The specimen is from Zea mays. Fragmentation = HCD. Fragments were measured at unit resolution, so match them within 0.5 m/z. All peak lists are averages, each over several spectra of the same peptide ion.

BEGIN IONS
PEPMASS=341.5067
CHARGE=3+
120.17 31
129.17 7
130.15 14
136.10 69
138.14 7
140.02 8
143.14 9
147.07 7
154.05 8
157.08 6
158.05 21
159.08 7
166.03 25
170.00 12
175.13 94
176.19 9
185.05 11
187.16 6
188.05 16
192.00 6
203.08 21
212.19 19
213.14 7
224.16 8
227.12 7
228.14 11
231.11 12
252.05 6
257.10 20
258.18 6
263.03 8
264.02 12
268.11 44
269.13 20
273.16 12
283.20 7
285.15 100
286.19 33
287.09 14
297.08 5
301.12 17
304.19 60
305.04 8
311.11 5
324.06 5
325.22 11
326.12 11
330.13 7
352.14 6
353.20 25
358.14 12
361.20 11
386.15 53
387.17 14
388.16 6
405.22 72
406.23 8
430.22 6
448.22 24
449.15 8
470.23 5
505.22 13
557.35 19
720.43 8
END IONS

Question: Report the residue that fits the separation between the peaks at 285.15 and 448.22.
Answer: The gap is 163.07, which matches tyrosine (Y), residue mass 163.06.

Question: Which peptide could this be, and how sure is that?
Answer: FHYGLTER
Confidence in the match: 0.99
Lower-ranked matches: -

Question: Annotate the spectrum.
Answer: y_1 at 175.13; y_2 at 304.19; y_3 at 405.22; y_3²⁺ at 203.08; b_2 at 285.15; b_2²⁺ at 143.14; b_3 at 448.22; b_4 at 505.22; y_1-H2O at 157.08; y_5-H2O at 557.35; y_6-H2O at 720.43; b_3-H2O at 430.22; a_2 at 257.10; imm(F) at 120.17; imm(Y) at 136.10; y_3 13C at 406.23; b_3 13C at 449.15

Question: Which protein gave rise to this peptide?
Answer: Small ribosomal subunit protein uS4c (rps4, P02355), residues 56 to 63.

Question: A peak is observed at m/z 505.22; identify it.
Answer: The signal at m/z 505.22 is annotated b_4: the first 4 residues (FHYG), charge 1+.

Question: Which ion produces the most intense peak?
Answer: What appears at m/z 285.15 is b_2, namely the first 2 residues (FH), charge 1+.